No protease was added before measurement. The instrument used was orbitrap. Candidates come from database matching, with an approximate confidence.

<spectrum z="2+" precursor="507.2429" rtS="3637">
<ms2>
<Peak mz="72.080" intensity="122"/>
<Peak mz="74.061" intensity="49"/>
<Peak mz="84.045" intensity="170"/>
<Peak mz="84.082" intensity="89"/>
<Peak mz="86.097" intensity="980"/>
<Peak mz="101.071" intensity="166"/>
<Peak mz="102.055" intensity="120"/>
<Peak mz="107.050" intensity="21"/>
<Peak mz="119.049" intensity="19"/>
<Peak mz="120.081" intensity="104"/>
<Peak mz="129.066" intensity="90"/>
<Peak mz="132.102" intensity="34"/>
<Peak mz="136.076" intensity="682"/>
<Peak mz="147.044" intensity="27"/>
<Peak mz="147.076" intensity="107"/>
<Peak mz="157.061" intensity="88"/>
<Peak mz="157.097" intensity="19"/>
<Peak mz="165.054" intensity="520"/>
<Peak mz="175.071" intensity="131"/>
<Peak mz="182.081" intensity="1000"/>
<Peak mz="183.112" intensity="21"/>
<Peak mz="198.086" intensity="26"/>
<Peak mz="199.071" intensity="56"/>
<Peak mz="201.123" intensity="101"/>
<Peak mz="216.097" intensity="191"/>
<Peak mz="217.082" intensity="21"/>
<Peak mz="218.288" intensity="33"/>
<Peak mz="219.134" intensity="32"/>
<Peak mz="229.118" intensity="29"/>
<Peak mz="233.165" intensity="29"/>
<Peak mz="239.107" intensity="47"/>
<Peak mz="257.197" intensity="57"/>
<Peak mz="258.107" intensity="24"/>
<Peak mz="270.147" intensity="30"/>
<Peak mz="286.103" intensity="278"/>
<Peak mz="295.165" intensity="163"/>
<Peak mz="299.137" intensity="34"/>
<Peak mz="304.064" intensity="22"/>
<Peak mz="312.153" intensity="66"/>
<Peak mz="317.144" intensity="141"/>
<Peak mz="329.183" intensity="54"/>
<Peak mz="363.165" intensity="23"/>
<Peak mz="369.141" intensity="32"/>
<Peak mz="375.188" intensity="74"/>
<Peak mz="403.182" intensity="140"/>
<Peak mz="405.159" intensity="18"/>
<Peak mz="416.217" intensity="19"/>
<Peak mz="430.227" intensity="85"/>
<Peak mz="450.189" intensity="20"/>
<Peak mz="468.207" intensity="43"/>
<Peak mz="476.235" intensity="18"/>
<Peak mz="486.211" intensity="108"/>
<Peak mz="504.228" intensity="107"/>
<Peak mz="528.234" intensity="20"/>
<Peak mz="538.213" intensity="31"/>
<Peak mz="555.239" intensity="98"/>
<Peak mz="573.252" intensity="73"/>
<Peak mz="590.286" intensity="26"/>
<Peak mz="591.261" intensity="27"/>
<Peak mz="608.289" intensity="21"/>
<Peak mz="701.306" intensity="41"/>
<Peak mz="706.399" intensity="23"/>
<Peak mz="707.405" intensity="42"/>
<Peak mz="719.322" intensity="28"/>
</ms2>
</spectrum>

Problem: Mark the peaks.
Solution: 182.081 is y1, 295.165 is y2, 175.071 is b2, 403.182 is b4, 504.228 is b5, 591.261 is b6, 719.322 is b7, 157.061 is b2-H2O, 286.103 is b3-H2O, 573.252 is b6-H2O, 701.306 is b7-H2O, 147.076 is a2, 375.188 is a4, 476.235 is a5, 183.112 is internal-VT-H2O, 198.086 is internal-SQ-H2O, 199.071 is internal-SE-H2O, 201.123 is internal-VT, 216.097 is internal-SQ, 217.082 is internal-SE, 229.118 is internal-EV, 317.144 is internal-TSQ, 329.183 is internal-SQL, 430.227 is internal-TSQL, 72.080 is immonium V, 74.061 is immonium T, 84.045 is immonium E-H2O, 86.097 is immonium L/I, 101.071 is immonium Q, 102.055 is immonium E, 136.076 is immonium Y

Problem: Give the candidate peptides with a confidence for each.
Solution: SSEVTSQLY (prob. 0.99)

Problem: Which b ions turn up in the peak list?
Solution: b2, b4, b5, b6 and b7.